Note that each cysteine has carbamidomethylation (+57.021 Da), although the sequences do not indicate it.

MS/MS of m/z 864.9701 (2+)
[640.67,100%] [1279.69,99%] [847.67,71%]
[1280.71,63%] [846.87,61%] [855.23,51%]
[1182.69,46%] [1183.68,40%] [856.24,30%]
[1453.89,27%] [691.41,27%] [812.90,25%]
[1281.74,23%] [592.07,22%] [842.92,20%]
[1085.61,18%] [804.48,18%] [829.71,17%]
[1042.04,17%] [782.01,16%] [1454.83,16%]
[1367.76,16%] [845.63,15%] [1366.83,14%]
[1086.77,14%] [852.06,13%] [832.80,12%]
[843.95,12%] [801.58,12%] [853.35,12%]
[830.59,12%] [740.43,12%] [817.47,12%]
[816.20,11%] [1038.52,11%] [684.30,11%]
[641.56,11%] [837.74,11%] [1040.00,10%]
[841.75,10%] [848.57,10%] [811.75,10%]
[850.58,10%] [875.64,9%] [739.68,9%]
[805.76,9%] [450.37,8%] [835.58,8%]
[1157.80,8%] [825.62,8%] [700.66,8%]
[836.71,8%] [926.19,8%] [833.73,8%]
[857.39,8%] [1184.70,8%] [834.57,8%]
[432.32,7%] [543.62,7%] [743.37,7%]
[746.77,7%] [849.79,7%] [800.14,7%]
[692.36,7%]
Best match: KFSSPPPLAIGTSSPSR (prob. 99%)
Bond coverage: 8 of 16
Protein match: Ras-specific guanine nucleotide-releasing factor 1 (Rasgrf1, P27671)
Residues: 724-740
Peak identities: b4-H2O at 432.32, b4 at 450.37, y11 2+ at 543.62, y12 2+ at 592.07, y13 2+ at 640.67, y7 at 691.41, y7 iso1 at 692.36, y8 at 804.48, y9 at 875.64, b10 at 1038.52, y11 at 1085.61, y11 iso1 at 1086.77, y12 at 1182.69, y12 iso1 at 1183.68, y13 at 1279.69, y13 iso1 at 1280.71, y14 at 1366.83, y15 at 1453.89, y15 iso1 at 1454.83

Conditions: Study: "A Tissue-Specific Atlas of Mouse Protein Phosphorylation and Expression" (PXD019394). The sample analysed here came from Mus musculus. Sample conditions: run type: fraction series; material: brain; extract: whole proteome, in-gel tryptic digest; fraction: 4. The digesting enzyme was trypsin. Acquisition details: instrument LTQ Orbitrap, fragmentation CID. The fragment scans are low resolution (about ±0.5 m/z).